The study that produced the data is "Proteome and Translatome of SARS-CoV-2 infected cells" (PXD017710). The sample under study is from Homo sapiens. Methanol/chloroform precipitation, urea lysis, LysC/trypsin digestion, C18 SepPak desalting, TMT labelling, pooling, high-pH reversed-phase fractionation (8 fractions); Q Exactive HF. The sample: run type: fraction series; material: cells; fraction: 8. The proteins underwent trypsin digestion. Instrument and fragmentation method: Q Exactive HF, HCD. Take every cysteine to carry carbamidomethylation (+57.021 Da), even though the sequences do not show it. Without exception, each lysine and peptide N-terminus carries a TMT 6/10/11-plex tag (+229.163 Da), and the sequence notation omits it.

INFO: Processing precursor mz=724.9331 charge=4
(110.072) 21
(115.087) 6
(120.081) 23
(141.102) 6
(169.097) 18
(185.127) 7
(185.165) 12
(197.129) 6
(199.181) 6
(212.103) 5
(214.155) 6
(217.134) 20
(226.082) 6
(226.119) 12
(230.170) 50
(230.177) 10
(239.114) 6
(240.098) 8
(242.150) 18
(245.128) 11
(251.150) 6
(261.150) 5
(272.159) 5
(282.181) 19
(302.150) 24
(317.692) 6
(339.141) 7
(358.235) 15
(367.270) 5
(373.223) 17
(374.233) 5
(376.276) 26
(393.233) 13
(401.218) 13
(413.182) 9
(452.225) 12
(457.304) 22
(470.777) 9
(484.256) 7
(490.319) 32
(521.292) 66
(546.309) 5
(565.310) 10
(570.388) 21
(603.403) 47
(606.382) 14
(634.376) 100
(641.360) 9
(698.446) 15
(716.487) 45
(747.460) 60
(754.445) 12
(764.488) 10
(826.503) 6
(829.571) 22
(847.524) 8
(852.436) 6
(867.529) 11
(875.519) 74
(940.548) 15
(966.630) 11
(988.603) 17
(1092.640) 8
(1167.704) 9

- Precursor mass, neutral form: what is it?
  A neutral mass of 2895.703 Da follows from (m/z − 1.00728) × 4.

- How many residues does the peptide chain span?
  It contains 21 residues.

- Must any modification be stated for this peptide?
  Modifications to report: none.

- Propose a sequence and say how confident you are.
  {"YQLLQLVEPFGVISNHLILNK": "99%"}

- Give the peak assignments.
  376.276 = y_1, 490.319 = y_2, 603.403 = y_3, 716.487 = y_4, 829.571 = y_5, 966.630 = y_6, 1167.704 = y_8, 393.233 = b_1, 521.292 = b_2, 634.376 = b_3, 747.460 = b_4, 875.519 = b_5, 988.603 = b_6, 606.382 = a_3, 847.524 = a_5, 214.155 = internal QL-CO, 217.134 = internal PF-CO, 242.150 = internal QL, 245.128 = internal PF, 251.150 = internal HL, 302.150 = internal PFG, 339.141 = internal SNH, 401.218 = internal PFGV, 452.225 = internal ISNH, 110.072 = H immonium, 120.081 = F immonium, 230.170 = tag ion

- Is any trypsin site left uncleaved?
  None were missed.

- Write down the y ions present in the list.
  y1, y2, y3, y4, y5, y6 and y8.

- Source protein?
  Matrin-3 (MATR3, P43243), residues 413 to 433.